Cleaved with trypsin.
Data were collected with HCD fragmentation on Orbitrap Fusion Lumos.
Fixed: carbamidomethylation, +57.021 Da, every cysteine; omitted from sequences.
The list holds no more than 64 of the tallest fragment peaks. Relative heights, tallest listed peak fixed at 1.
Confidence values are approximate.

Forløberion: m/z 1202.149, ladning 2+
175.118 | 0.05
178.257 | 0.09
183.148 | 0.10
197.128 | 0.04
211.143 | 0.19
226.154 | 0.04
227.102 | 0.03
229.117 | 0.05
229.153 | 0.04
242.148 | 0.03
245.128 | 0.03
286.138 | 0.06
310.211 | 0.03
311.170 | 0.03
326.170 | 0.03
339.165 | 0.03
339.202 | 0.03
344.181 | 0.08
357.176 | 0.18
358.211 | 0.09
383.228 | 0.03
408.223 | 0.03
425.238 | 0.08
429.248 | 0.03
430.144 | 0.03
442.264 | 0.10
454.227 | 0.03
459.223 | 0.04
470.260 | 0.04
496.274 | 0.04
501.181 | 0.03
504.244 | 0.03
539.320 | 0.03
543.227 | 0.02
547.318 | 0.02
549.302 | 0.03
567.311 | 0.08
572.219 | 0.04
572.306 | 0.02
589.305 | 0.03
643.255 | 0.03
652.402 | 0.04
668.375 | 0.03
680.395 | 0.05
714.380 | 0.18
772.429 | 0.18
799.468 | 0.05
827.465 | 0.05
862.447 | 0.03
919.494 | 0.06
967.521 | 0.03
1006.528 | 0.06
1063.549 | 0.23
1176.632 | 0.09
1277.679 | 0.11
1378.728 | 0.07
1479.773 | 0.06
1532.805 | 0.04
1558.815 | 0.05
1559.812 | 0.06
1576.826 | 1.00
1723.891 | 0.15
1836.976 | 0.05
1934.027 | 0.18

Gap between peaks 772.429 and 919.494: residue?
The gap is 147.065, which matches phenylalanine (F), residue mass 147.068.

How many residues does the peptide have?
It has 23 residues.

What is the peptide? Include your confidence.
AGLDLPLFPTTTIGSFPQTASIR (0.99)

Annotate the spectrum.
175.12 [y_1]; 547.32 [y_5]; 772.43 [y_7]; 919.49 [y_8]; 1006.53 [y_9]; 1063.55 [y_10]; 1176.63 [y_11]; 1277.68 [y_12]; 1378.73 [y_13]; 1479.77 [y_14]; 1576.83 [y_15]; 1723.89 [y_16]; 862.45 [y_16++]; 1836.98 [y_17]; 1934.03 [y_18]; 967.52 [y_18++]; 242.15 [b_3]; 357.18 [b_4]; 470.26 [b_5]; 567.31 [b_6]; 680.40 [b_7]; 827.47 [b_8]; 358.21 [y_3-NH3]; 429.25 [y_4-NH3]; 1558.82 [y_15-H2O]; 1559.81 [y_15-NH3]; 339.17 [b_4-H2O]; 549.30 [b_6-H2O]; 442.26 [a_5]; 539.32 [a_6]; 652.40 [a_7]; 799.47 [a_8]; 183.15 [int(LP-CO)]; 211.14 [int(LP)]; 229.12 [int(LD)]; 245.13 [int(FP)]; 286.14 [int(GLD)]; 326.17 [int(DLP)]

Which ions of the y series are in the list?
y1, y5, y7, y8, y9, y10, y11, y12, y13, y14, y15, y16, y17 and y18.